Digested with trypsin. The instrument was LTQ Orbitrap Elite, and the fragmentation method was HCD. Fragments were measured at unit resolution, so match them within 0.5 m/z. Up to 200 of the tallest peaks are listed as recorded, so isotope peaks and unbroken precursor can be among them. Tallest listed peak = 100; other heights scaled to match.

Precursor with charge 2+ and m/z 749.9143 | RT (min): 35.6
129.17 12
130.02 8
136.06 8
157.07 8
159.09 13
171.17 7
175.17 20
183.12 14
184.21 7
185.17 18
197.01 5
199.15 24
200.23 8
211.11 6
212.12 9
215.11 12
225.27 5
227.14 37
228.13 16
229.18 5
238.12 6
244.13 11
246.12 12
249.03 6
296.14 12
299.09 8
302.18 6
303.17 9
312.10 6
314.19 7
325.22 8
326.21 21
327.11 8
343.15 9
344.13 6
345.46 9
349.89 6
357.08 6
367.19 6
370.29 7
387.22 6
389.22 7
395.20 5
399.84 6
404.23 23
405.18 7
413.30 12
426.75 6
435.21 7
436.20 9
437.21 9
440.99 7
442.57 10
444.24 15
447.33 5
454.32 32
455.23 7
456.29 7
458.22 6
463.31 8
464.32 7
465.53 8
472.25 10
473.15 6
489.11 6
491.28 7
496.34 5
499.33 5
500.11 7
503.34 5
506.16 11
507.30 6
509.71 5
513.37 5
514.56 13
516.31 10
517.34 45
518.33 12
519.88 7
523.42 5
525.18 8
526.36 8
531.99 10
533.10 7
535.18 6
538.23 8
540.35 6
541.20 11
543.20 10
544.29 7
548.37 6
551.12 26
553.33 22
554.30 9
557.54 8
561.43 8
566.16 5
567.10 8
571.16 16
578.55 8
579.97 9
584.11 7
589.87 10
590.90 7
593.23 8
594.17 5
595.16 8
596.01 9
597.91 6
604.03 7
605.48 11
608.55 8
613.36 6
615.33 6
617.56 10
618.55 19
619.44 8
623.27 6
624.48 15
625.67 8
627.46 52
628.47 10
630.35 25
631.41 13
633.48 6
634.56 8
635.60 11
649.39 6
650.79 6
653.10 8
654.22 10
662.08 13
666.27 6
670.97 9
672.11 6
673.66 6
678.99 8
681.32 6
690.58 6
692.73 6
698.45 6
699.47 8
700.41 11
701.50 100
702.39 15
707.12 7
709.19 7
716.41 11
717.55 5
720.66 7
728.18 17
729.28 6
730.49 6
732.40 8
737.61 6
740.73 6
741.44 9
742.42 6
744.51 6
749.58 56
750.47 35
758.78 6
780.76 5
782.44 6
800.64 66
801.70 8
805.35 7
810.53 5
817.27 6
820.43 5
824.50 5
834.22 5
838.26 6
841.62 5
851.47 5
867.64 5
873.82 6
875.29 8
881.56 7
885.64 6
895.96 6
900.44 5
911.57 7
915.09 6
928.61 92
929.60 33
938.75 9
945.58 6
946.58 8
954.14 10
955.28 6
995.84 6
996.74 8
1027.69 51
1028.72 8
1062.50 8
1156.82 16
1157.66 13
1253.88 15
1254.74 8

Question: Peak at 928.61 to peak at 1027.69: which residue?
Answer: Here the gap is 99.08, a match for valine (V) with its residue mass of 99.07.

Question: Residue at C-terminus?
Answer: Arginine, written R.

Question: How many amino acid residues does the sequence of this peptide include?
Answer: Length: 14 residues.

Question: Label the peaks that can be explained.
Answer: 159.09 is b2, 175.17 is y1, 246.12 is b3, 303.17 is y2, 325.22 is b4-H2O, 343.15 is b4, 387.22 is y3-NH3, 404.23 is y3, 405.18 is y3 iso1, 444.24 is a5, 454.32 is b5-H2O, 455.23 is b5-H2O iso1, 472.25 is b5, 499.33 is y4-H2O, 514.56 is y9++, 517.34 is y4, 518.33 is y4 iso1, 553.33 is b6-H2O, 554.30 is b6-H2O iso1, 627.46 is y11++, 630.35 is y5, 631.41 is y5 iso1, 670.97 is y12++, 701.50 is y6, 702.39 is y6 iso1, 800.64 is y7, 801.70 is y7 iso1, 851.47 is b9-H2O, 911.57 is y8-NH3, 928.61 is y8, 929.60 is y8 iso1, 1027.69 is y9, 1028.72 is y9 iso1, 1156.82 is y10, 1157.66 is y10 iso1, 1253.88 is y11, 1254.74 is y11 iso1

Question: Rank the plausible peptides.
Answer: TGSPEVQVAILTQR [99%]

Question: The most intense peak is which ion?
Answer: The ion y6 gives the peak at m/z 701.50; it corresponds to the last 6 residues (AILTQR), charge 1+.

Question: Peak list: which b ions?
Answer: b2, b3, b4 and b5.

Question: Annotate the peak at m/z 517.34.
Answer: The annotation at m/z 517.34 is y4, which stands for the last 4 residues (LTQR), charge 1+.